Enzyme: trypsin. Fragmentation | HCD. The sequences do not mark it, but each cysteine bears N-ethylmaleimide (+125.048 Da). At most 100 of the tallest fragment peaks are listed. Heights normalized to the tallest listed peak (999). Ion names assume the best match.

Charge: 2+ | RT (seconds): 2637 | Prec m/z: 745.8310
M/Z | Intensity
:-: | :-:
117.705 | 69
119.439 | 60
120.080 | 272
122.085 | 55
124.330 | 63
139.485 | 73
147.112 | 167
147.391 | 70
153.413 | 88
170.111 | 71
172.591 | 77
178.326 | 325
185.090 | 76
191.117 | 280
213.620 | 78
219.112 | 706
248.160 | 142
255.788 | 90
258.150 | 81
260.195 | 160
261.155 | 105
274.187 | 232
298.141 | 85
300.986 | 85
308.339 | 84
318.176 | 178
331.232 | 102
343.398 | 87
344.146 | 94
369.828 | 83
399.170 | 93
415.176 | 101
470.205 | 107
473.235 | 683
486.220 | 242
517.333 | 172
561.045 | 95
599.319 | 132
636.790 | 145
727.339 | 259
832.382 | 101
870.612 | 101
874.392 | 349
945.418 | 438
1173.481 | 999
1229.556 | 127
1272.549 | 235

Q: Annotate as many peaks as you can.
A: imm F at 120.080, y1 at 147.112, a2 at 191.117, b2 at 219.112, y2 at 261.155, b3 at 318.176, int. AVC at 399.170, int. AVCA at 470.205, y4 at 473.235, y11++ at 636.790, y7-H2O at 727.339, y8 at 874.392, y9 at 945.418, y10 at 1173.481, y11 at 1272.549

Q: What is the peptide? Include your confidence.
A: FAVCAEGSQPDNK [confident, 99%]

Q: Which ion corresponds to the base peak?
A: m/z 1173.481: y10, the last 10 residues (CAEGSQPDNK), charge 1+.

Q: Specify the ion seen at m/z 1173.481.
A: At m/z 1173.481: y10, corresponding to the last 10 residues (CAEGSQPDNK), charge 1+.